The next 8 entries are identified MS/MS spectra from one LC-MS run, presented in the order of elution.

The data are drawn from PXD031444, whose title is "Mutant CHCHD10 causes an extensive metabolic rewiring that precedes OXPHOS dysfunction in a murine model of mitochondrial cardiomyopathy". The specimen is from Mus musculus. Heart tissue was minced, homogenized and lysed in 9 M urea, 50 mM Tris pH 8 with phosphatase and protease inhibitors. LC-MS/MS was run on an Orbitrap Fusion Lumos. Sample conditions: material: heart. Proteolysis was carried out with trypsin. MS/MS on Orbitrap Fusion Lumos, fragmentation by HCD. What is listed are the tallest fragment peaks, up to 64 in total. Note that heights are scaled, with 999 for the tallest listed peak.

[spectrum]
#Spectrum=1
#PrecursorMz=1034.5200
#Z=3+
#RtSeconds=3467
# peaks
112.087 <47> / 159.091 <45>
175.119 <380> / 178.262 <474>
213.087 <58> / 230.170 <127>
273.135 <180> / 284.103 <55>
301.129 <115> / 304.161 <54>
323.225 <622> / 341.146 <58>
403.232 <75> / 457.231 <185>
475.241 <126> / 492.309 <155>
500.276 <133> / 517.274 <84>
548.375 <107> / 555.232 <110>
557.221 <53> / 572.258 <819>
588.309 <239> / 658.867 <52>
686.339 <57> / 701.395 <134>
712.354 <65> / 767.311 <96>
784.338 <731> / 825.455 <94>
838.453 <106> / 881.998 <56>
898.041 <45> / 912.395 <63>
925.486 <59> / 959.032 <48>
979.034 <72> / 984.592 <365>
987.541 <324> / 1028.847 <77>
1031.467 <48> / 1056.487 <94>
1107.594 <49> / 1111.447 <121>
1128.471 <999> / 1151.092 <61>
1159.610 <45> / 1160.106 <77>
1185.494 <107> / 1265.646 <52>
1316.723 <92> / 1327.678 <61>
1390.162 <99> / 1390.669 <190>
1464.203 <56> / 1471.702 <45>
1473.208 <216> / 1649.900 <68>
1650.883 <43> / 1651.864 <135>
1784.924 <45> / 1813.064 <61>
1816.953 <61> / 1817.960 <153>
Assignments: 175.119 (y(1)), 304.161 (y(2)), 403.232 (y(3)), 517.274 (y(4)), 588.309 (y(5)), 701.395 (y(6)), 838.453 (y(7)), 925.486 (y(8)), 1464.203 (b(24)^2), 1107.594 (y(10)-H2O), 1327.678 (y(12)-H2O), 1651.864 (y(16)-H2O), 1471.702 (b(10)-H2O), 1028.847 (p-NH3^3), 112.087 (imm. R-NH3), 159.091 (imm. W)
Assignment: [+304.2071]-NWRDPDQTDGPGLGYLSSHIANVER
Assignment confidence: 90%
Molecular formula: C128[13C]7H206N38[15N]2O44
Precursor error: +3.0 ppm
Backbone bonds with an ion: 8 of 24
Species: Mus musculus
Residues the ladder does not order: N1-S17

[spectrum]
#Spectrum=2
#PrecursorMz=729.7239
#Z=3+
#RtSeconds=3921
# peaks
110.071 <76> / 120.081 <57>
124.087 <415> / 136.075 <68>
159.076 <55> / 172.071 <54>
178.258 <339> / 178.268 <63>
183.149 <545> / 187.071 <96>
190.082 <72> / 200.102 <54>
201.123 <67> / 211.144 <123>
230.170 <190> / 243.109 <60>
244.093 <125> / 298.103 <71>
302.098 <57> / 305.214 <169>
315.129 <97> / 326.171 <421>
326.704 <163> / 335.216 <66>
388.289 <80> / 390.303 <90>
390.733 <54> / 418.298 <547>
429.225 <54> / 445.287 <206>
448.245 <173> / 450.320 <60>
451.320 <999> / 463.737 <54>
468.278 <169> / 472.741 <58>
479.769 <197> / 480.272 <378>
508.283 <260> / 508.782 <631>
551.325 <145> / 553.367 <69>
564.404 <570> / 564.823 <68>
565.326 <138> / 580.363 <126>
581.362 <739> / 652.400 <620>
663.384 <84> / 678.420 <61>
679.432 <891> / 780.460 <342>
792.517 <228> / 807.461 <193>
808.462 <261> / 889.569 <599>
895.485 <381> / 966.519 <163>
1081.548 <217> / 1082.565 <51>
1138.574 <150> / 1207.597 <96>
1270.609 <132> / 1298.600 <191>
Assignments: 451.320 (y(1)), 564.404 (y(2)), 679.432 (y(3)), 792.517 (y(4)), 889.569 (y(5)), 445.287 (y(5)^2), 418.298 (b(1)), 581.362 (b(2)), 652.400 (b(3)), 780.460 (b(4)), 895.485 (b(5)), 966.519 (b(6)), 1081.548 (b(7)), 1138.574 (b(8)), 1298.600 (b(9)), 390.303 (a(1)), 553.367 (a(2)), 1270.609 (a(9)), 159.076 (internal DA-CO), 183.149 (internal PI-CO), 187.071 (internal DA), 200.102 (internal AQ), 211.144 (internal PI), 244.093 (internal QD), 302.098 (internal DAD), 315.129 (internal AQD), 326.171 (internal PID), 136.075 (imm. Y), 305.214 (intact tag)
Assignment: [+304.2071]-LYAQDADGC[+57.0215]PIDIK[+304.2071]
Assignment confidence: 99%
Molecular formula: C84[13C]14H157N19[15N]4O30S
Precursor error: -1.8 ppm
Backbone bonds with an ion: 13 of 13
Species: Mus musculus
Residues the ladder does not order: none

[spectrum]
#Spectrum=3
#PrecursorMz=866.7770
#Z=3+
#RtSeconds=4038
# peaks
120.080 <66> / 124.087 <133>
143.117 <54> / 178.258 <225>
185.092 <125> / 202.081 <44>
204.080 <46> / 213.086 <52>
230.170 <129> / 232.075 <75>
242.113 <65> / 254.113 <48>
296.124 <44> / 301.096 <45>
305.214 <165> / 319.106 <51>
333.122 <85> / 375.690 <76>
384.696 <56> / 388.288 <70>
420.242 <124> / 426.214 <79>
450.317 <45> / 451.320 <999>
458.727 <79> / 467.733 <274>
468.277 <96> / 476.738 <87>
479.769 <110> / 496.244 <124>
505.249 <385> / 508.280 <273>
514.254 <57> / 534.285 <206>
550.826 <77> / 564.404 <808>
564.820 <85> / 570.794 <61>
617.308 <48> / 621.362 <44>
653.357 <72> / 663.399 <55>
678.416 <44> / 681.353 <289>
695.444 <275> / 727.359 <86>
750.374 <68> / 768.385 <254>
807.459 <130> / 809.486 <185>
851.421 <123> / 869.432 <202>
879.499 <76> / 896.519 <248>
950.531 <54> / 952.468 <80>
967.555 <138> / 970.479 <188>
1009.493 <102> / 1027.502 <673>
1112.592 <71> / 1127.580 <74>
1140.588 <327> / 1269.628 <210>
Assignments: 451.320 (y(1)), 564.404 (y(2)), 695.444 (y(3)), 809.486 (y(4)), 896.519 (y(5)), 967.555 (y(6)), 1127.580 (y(7)), 420.242 (b(1)), 534.285 (b(2)), 681.353 (b(3)), 768.385 (b(4)), 869.432 (b(5)), 970.479 (b(6)), 1027.502 (b(7)), 1140.588 (b(8)), 1269.628 (b(9)), 678.416 (y(3)-NH3), 879.499 (y(5)-NH3), 950.531 (y(6)-NH3), 750.374 (b(4)-H2O), 851.421 (b(5)-H2O), 952.468 (b(6)-H2O), 1009.493 (b(7)-H2O), 653.357 (a(3)), 1112.592 (a(8)), 202.081 (internal SN), 204.080 (internal C[+57.0215]A-CO), 232.075 (internal C[+57.0215]A), 301.096 (internal C[+57.0215]AS-H2O), 319.106 (internal C[+57.0215]AS), 333.122 (internal TC[+57.0215]A), 120.080 (imm. F), 305.214 (intact tag)
Assignment: [+304.2071]-DNFSTTGIETTC[+57.0215]ASNMLK[+304.2071]
Assignment confidence: 99%
Molecular formula: C97[13C]14H182N24[15N]4O38S2
Precursor error: +5.0 ppm
Backbone bonds with an ion: 16 of 17
Species: Mus musculus
Residues the ladder does not order: none

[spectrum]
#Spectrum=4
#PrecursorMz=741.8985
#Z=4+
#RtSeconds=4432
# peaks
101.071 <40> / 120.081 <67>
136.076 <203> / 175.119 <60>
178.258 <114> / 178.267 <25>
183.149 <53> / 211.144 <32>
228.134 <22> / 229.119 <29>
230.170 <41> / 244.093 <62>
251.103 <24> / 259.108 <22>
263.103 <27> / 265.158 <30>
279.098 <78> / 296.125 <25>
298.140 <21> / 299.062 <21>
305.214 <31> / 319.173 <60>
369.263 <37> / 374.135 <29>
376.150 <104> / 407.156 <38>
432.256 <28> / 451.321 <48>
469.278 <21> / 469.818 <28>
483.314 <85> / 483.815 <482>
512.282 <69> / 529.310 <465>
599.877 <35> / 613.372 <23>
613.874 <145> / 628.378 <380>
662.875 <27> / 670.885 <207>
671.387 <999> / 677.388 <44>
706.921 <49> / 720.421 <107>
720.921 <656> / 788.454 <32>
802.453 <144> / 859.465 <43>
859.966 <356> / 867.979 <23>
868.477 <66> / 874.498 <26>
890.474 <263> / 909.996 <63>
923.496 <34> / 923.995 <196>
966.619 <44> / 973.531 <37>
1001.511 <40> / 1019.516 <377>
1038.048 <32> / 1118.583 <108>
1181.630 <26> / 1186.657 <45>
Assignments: 175.119 (y(1)), 319.173 (y(3)), 432.256 (y(4)), 529.310 (y(5)), 265.158 (y(5)^2), 628.378 (y(6)), 890.474 (y(8)), 1019.516 (y(9)), 1118.583 (y(10)), 369.263 (b(1)^2), 966.619 (b(3)), 483.815 (b(3)^2), 613.874 (b(5)^2), 671.387 (b(6)^2), 720.921 (b(7)^2), 802.453 (b(8)^2), 859.966 (b(9)^2), 923.995 (b(10)^2), 973.531 (b(11)^2), 1038.048 (b(12)^2), 512.282 (y(5)-NH3), 1001.511 (y(9)-H2O), 662.875 (b(6)-NH3^2), 183.149 (internal PI-CO), 211.144 (internal PI), 228.134 (internal QV), 229.119 (internal VE), 244.093 (internal DQ), 251.103 (internal YD-CO), 263.103 (internal FD), 279.098 (internal YD), 376.150 (internal PYD), 407.156 (internal YDQ), 101.071 (imm. Q), 120.081 (imm. F), 136.076 (imm. Y), 305.214 (intact tag)
Assignment: [+304.2071]-K[+304.2071]TQPYDVYDQVEFDVPIGSR
Assignment confidence: 99%
Molecular formula: C122[13C]14H208N28[15N]4O41
Precursor error: +4.1 ppm
Backbone bonds with an ion: 15 of 19
Species: Mus musculus
Residues the ladder does not order: T2-Q3, P4-Y5, F13-D14, G18-S19

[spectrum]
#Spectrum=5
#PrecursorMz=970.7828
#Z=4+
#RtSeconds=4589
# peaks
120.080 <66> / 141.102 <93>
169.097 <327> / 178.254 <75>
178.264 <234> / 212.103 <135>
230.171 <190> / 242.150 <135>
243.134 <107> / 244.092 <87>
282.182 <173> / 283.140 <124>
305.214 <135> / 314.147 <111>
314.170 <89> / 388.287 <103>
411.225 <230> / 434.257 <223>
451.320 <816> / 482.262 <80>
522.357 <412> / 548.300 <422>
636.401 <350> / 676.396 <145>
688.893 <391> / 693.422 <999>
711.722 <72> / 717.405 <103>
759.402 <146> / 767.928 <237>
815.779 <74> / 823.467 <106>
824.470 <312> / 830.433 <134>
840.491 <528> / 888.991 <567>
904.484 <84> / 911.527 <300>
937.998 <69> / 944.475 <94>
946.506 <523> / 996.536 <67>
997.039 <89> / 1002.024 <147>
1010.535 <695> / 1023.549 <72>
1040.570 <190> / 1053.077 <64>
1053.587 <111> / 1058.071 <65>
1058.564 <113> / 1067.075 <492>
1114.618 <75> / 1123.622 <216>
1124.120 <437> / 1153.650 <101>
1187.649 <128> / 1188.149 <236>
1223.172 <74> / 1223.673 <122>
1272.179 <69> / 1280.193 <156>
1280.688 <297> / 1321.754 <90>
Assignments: 451.320 (y(1)), 522.357 (y(2)), 636.401 (y(3)), 693.422 (y(4)), 840.491 (y(5)), 911.527 (y(6)), 1040.570 (y(7)), 1153.650 (y(8)), 1321.754 (y(10)), 434.257 (b(1)), 548.300 (b(2)), 759.402 (b(4)), 830.433 (b(5)), 944.475 (b(6)), 688.893 (b(7)^2), 717.405 (b(8)^2), 767.928 (b(9)^2), 824.470 (b(10)^2), 888.991 (b(11)^2), 946.506 (b(12)^2), 1010.535 (b(13)^2), 1067.075 (b(14)^2), 1123.622 (b(15)^2), 1187.649 (b(16)^2), 1223.172 (b(17)^2), 1280.193 (b(18)^2), 676.396 (y(4)-NH3), 823.467 (y(5)-NH3), 1023.549 (y(7)-NH3), 937.998 (b(12)-NH3^2), 1002.024 (b(13)-NH3^2), 1058.071 (b(14)-H2O^2), 1058.564 (b(14)-NH3^2), 1114.618 (b(15)-H2O^2), 141.102 (internal PA-CO), 169.097 (internal PA), 212.103 (internal NP), 242.150 (internal QI), 243.134 (internal LE), 244.092 (internal DQ), 282.182 (internal PAL), 283.140 (internal PNA), 314.147 (internal QAN), 314.170 (internal ALE), 411.225 (internal PALE), 482.262 (internal PALEA), 120.080 (imm. F), 305.214 (intact tag), 1124.120 (b(15)^2 iso1), 1188.149 (b(16)^2 iso1), 1223.673 (b(17)^2 iso1), 1280.688 (b(18)^2 iso1)
Assignment: [+304.2071]-ENPNANK[+304.2071]GTLEDQIIQANPALEAFGNAK[+304.2071]
Assignment confidence: 99%
Molecular formula: C151[13C]21H278N40[15N]6O54
Precursor error: +1.9 ppm
Backbone bonds with an ion: 25 of 27
Species: Mus musculus
Residues the ladder does not order: P3-N4, P19-A20

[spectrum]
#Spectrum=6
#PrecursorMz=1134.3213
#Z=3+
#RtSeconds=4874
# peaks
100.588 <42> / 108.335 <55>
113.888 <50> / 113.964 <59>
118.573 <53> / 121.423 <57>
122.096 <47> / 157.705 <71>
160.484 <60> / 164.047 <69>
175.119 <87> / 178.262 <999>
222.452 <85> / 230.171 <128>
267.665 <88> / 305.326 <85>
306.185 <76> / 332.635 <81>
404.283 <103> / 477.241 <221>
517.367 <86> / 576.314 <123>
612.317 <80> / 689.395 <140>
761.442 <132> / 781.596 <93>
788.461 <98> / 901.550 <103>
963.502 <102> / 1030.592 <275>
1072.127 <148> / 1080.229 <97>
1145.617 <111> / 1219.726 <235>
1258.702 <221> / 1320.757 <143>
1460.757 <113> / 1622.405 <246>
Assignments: 175.119 (y(1)), 477.241 (y(5)), 576.314 (y(6)), 689.395 (y(7)), 788.461 (y(8)), 901.550 (y(9)), 1030.592 (y(10)), 1145.617 (y(11)), 1258.702 (y(12)), 1460.757 (y(14)), 1219.726 (y(17)^2), 1320.757 (y(19)^2), 404.283 (b(1)), 517.367 (b(2)), 761.442 (b(4)), 963.502 (b(6)), 1072.127 (b(11)^2)
Assignment: [+304.2071]-VLEDSDLK[+304.2071]K[+304.2071]SDIDEIVLVGGSTR
Assignment confidence: 99%
Molecular formula: C130[13C]21H257N31[15N]6O49
Precursor error: +4.1 ppm
Backbone bonds with an ion: 14 of 22
Species: Mus musculus
Residues the ladder does not order: E3-D4, S5-D6, L7-K9, S10-D11, G19-T22

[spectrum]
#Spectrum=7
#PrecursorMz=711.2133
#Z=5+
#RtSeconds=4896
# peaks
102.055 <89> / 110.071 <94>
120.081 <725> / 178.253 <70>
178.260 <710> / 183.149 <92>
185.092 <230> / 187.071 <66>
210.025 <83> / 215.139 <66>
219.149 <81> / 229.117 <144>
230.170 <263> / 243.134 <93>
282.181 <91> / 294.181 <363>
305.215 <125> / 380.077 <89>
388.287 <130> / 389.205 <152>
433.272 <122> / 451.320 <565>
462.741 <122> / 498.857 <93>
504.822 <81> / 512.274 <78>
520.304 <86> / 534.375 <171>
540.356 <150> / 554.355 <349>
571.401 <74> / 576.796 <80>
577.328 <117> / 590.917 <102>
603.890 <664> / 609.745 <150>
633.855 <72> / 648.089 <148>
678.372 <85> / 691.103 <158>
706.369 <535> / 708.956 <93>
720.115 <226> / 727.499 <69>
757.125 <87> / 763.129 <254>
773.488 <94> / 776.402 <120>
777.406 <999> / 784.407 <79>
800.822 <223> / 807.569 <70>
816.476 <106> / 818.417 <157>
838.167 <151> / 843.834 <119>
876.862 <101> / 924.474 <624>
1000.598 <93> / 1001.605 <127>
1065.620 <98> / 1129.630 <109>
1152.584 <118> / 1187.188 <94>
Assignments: 451.320 (y(1)), 498.857 (y(3)^2), 534.375 (y(4)^2), 590.917 (y(5)^2), 571.401 (y(7)^3), 609.745 (y(8)^3), 648.089 (y(9)^3), 691.103 (y(10)^3), 720.115 (y(11)^3), 763.129 (y(12)^3), 800.822 (y(13)^3), 843.834 (y(14)^3), 876.862 (y(15)^3), 433.272 (b(1)), 520.304 (b(2)), 577.328 (b(3)), 706.369 (b(4)), 777.406 (b(5)), 924.474 (b(6)), 1152.584 (b(8)), 678.372 (a(4)), 187.071 (internal GE), 215.139 (internal EL-CO), 229.117 (internal VE), 243.134 (internal EL), 102.055 (imm. E), 120.081 (imm. F), 305.215 (intact tag)
Assignment: [+304.2071]-QSGEAFVELESEDDVK[+304.2071]LALK[+304.2071]K[+304.2071]
Assignment confidence: 99%
Molecular formula: C134[13C]28H267N29[15N]8O49
Precursor error: +1.7 ppm
Backbone bonds with an ion: 18 of 20
Species: Mus musculus
Residues the ladder does not order: V15-K16, L19-K20

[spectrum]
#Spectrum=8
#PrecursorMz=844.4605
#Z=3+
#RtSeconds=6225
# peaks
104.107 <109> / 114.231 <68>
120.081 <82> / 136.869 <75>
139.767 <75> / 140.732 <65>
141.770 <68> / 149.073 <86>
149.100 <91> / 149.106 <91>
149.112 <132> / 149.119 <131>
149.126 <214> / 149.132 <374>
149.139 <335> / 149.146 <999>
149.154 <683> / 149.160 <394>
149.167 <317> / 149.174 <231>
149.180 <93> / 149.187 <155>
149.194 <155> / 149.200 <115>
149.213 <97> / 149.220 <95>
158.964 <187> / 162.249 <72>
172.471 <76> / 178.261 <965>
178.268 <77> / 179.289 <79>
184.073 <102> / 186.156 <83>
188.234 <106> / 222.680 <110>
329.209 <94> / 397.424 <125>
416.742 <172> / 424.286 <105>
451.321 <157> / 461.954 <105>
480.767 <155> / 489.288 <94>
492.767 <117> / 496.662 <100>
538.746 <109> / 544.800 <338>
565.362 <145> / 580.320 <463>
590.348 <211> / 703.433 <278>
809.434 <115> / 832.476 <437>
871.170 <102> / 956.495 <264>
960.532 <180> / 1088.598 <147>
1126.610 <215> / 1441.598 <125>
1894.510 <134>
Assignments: 451.321 (y(1)), 565.362 (y(2)), 809.434 (y(4)), 956.495 (y(5)), 1126.610 (y(7)), 590.348 (b(3)), 703.433 (b(4)), 832.476 (b(5)), 960.532 (b(6)), 1088.598 (b(7)), 120.081 (imm. F)
Assignment: [+304.2071]-VADIEQQAVFAVFDENK[+304.2071]
Assignment confidence: 99%
Molecular formula: C102[13C]14H181N23[15N]4O35
Precursor error: +1.3 ppm
Backbone bonds with an ion: 10 of 16
Species: Mus musculus
Residues the ladder does not order: V1-D3, A8-F10, A11-V12, D14-E15